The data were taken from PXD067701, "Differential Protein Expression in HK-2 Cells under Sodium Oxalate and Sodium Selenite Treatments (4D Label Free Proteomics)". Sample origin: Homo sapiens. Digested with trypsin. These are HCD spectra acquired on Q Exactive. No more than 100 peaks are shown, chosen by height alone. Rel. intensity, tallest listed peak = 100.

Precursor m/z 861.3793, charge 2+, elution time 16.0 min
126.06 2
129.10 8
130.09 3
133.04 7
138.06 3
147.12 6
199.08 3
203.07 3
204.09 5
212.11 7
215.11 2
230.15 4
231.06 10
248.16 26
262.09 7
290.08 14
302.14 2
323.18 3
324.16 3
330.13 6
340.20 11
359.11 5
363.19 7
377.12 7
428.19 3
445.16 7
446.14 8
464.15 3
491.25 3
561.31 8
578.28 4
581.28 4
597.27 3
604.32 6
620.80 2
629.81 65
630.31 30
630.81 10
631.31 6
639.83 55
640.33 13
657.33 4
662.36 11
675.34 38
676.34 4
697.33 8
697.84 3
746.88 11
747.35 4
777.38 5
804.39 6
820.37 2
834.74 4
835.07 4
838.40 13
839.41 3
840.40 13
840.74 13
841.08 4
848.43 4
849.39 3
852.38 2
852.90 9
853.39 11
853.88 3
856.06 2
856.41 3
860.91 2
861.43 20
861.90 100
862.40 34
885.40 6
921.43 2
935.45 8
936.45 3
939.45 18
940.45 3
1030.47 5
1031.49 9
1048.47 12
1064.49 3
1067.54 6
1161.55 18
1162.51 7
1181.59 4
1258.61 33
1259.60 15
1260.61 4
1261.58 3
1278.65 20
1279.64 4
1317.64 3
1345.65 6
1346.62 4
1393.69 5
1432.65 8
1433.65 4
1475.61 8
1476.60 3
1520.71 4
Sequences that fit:
1. C[+57.0215]ESSPPESADTPTSTR (confidence 99%)
PTMs: carbamidomethylation on C1
Chemical formula: C67H108N20O31S
Mass error: +13.4 ppm
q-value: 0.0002
From protein: Proliferation marker protein Ki-67 (MKI67, P46013)
Location: 1373-1388
Precursor neutral mass: 1720.744 Da
Stretches of unproven order: C1-E2, P12-T13, S14-R16
Identified fragments:
133.04 → a1+
262.09 → a2+
290.08 → b2+
324.16 → internal PPE
359.11 → b3-H2O+
363.19 → y3+
377.12 → b3+
446.14 → b4-H2O+
464.15 → b4+
561.31 → y5+
581.28 → y11++
620.80 → y12-H2O++
629.81 → y12++
630.31 → y12++ M+1
630.81 → y12++ M+2
631.31 → y12++ M+3
662.36 → y6+
777.38 → y7+
848.43 → y8+
852.38 → precursor-H2O++
935.45 → y9+
936.45 → y9+ M+1
1064.49 → y10+
1161.55 → y11+
1258.61 → y12+
1259.60 → y12+ M+1
1260.61 → y12+ M+2
1345.65 → y13+
1432.65 → y14+
1433.65 → y14+ M+1